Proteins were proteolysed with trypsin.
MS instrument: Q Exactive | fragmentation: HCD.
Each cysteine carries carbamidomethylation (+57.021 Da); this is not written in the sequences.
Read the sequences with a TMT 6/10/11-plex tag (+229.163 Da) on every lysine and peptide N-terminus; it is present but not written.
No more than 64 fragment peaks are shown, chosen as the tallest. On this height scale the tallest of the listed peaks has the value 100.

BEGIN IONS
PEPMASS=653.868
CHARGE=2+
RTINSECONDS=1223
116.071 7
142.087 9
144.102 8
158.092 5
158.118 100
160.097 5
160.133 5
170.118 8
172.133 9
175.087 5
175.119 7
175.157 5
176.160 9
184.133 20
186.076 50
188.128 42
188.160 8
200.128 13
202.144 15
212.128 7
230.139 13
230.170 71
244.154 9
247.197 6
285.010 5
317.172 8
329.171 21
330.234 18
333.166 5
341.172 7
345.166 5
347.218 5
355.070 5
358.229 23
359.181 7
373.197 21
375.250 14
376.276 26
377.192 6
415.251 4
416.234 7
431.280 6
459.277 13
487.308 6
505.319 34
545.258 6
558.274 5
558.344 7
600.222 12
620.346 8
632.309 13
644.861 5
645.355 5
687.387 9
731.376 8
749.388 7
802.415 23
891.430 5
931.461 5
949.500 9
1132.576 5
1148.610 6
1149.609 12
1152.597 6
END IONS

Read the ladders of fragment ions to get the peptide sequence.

The precursor at m/z 653.868 with charge 2+ has a neutral mass of 1305.721 Da.

The y series is read from the C-terminus and starts from water plus a proton (19.018):
y1 376.276: +357.258 = K(+229.16)
y2 505.319: +129.043 = E
y3 620.346: +115.027 = D
y4 749.388: +129.042 = E
y6 949.500: +200.112 = a gap that fits L/I + S, or T + V (order open)
MH+ exceeds the last y ion by 357.23, corresponding to Q with the terminal +229.16

b series from the N-terminal end, starting value H+ (1.007):
b1 358.229: +357.222 = Q with the terminal +229.16
b2 459.277: +101.048 = T
b3 558.344: +99.067 = V
b4 687.387: +129.043 = E
b5 802.415: +115.028 = D
b6 931.461: +129.046 = E
Subtracting water and the last b ion from MH+: 357.26 = K(+229.16)

Matched to QTVEDEK, 1305.718 Da calc.

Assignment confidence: confident
Matched peaks: whole tag 230.170; y2 505.319; y1 376.276; b1 358.229; b5 802.415; a1 330.234; b2 459.277; b4 687.387; y6 949.500; y4-H2O 731.376; y3 620.346; y4 749.388; b3 558.344; y2-H2O 487.308; a2 431.280; b6 931.461; p-NH3++ 645.355; p-H2O++ 644.861